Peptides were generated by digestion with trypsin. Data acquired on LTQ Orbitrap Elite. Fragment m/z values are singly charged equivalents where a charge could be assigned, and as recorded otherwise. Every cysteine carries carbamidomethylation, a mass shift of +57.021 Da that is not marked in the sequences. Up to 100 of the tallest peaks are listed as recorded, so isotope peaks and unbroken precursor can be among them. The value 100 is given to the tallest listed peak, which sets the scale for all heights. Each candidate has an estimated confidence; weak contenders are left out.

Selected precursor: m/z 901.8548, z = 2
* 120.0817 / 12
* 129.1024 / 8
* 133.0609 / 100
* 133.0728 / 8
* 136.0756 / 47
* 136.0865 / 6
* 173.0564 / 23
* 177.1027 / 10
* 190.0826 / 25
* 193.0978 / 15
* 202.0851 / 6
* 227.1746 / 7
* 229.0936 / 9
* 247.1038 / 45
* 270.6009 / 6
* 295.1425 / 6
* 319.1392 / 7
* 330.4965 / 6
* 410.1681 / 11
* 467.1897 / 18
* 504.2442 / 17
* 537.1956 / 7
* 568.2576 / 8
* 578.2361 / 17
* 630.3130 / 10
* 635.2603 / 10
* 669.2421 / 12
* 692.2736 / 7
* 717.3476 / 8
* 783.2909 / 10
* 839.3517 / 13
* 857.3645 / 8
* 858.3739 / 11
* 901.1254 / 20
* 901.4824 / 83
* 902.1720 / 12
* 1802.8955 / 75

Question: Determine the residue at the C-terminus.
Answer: N = asparagine.

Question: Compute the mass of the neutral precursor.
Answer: First m/z − 1.00728, then × 2: 1801.695 Da.

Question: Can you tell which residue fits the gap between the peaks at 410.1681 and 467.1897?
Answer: A residue mass of 57.0215, that of glycine (G), matches the observed gap of 57.0216.

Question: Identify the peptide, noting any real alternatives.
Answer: GFGGGGYGGFYNSDGYGGN - near certain

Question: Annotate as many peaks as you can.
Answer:
- 133.06: y1+
- 190.08: y2+
- 247.10: y3+
- 410.17: y4+
- 467.19: y5+
- 669.24: y7+
- 783.29: y8+
- 319.14: b4+
- 857.36: b10+
- 173.06: y2-NH3+
- 229.09: y3-H2O+
- 578.24: b7-H2O+
- 635.26: b8-H2O+
- 692.27: b9-H2O+
- 839.35: b10-H2O+
- 177.10: a2+
- 120.08: Imm-F
- 136.08: Imm-Y

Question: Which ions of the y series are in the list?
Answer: y1, y2, y3, y4, y5, y7 and y8.